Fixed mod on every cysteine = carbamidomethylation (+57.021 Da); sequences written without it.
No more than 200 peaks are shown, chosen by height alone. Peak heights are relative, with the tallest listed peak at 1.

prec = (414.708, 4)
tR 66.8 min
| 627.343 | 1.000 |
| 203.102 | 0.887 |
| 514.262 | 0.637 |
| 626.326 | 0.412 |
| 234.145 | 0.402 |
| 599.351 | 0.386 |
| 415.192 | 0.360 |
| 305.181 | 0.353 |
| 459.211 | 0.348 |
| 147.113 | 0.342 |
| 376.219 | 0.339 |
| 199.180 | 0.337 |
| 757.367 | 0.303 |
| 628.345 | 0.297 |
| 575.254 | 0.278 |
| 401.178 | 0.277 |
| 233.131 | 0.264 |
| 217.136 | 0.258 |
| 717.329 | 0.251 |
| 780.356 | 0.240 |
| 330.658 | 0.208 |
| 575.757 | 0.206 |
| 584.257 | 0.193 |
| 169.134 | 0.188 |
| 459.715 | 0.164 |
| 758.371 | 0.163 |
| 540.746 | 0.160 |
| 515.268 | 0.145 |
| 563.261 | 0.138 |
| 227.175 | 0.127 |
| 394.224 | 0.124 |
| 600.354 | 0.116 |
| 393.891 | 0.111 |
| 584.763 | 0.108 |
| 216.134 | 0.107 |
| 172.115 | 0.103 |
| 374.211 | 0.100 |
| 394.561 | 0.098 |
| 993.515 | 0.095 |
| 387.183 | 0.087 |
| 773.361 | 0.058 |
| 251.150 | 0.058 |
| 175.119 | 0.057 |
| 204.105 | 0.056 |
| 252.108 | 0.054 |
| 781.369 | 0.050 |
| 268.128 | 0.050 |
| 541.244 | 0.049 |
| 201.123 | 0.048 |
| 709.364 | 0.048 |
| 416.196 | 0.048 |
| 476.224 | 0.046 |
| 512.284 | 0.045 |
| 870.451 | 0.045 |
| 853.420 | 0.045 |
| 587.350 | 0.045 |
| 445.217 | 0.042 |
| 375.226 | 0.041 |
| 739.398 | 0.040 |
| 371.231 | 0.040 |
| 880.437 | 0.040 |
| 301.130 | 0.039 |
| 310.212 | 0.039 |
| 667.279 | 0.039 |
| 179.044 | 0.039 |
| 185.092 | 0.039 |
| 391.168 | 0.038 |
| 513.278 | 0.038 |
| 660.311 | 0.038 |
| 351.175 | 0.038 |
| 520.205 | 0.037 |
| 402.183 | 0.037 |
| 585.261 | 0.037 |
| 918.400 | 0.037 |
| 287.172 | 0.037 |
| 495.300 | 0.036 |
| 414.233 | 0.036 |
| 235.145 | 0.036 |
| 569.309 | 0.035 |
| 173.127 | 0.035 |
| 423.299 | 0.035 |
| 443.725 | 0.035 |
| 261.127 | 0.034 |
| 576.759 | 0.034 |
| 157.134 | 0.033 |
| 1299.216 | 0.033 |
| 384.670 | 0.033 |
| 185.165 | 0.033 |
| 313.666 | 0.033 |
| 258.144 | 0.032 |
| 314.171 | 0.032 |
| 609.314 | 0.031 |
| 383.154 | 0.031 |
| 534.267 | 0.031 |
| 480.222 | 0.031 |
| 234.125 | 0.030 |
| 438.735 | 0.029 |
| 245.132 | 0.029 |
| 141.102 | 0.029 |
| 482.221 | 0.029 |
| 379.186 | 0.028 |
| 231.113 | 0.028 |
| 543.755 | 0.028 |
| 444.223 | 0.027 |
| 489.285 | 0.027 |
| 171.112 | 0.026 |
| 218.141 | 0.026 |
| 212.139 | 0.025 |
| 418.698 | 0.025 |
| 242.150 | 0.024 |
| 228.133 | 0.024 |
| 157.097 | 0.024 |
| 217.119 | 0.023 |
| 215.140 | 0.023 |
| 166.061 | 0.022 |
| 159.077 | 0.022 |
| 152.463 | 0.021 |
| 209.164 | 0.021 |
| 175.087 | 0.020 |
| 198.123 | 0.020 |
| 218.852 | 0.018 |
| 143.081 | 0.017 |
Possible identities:
1. KM(ox)DEFIHYSIAASK (prob. 99%)
Mods: oxidation on M2 | Chemical formula: C74H114N18O23S | Explained intensity: 27% | Backbone bonds with an ion: 11 of 13 | Precursor neutral mass: 1654.803 Da
Peak assignments: y1 at 147.113, b2-CH4SO at 212.139, y2-H2O at 216.134, y2-NH3 at 217.119, y2 at 234.145, y3-H2O at 287.172, y3 at 305.181, y4 at 376.219, b3 at 391.168, y8²⁺ at 438.735, b7²⁺ at 459.211, b7²⁺ 13C at 459.715, b4 at 520.205, b8²⁺ at 540.746, b8²⁺ 13C at 541.244, b9-H2O²⁺ at 575.254, b9-H2O²⁺ 13C at 575.757, b9²⁺ at 584.257, b9²⁺ 13C at 584.763, b9²⁺ 13C2 at 585.261, b5 at 667.279, y7 at 739.398, b6 at 780.356, b7-CH4SO at 853.420

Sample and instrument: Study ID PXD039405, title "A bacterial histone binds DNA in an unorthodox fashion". Digest: trypsin. Fragment ions were generated by HCD.